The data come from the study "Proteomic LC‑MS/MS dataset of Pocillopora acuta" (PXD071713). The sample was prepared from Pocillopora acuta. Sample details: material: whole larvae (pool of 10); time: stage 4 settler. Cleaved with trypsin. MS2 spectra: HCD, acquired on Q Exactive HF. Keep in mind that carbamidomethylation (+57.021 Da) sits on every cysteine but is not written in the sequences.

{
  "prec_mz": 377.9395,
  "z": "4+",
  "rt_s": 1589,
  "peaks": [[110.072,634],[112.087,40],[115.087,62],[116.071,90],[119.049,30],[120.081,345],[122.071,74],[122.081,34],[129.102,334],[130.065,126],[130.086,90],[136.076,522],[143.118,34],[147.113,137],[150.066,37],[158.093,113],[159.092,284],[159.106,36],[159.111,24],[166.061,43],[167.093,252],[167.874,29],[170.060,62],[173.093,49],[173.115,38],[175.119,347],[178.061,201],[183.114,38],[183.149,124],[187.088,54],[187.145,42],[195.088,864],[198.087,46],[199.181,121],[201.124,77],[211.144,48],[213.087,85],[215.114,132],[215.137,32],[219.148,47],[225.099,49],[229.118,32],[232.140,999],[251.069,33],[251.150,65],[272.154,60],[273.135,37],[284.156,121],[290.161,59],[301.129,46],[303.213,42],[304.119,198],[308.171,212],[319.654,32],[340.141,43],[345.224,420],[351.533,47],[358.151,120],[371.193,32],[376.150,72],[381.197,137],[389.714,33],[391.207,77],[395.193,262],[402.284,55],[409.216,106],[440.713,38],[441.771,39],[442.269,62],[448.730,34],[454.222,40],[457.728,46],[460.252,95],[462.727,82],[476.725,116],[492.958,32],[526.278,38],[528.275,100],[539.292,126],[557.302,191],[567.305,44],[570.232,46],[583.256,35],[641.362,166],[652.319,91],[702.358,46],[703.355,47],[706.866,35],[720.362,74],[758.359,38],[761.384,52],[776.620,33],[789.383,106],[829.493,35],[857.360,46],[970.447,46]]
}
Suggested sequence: GHLTWGHYPDLGR
Conf.: firm, 99%
Theoretical neutral mass: 1507.7320 Da
Precursor error: -2.1 ppm
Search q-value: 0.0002
Observed mass: 1507.729 Da
Order taken from the database: G1-H2
Matched peaks:
232.14 y2
195.09 b2
110.07 Imm-H
136.08 Imm-Y
345.22 y3
175.12 y1
159.09 Imm-W
395.19 b7²⁺
167.09 a2
308.17 b3
557.30 y5
215.11 y2-NH3
539.29 y5-H2O
358.15 internal-GHY
476.73 b8²⁺
158.09 y1-NH3
789.38 b7
409.22 b4
460.25 y4
652.32 b6
213.09 internal-PD
201.12 internal-DL-CO
391.21 b4-H2O
720.36 y6
376.15 internal-YPD
251.15 internal-HL
290.16 b3-H2O
761.38 a7
702.36 y6-H2O
301.13 internal-HY
457.73 y8²⁺
187.15 internal-LT-CO
112.09 Imm-R-NH3
173.12 y3²⁺
273.14 internal-HY-CO
229.12 internal-DL
215.14 internal-LT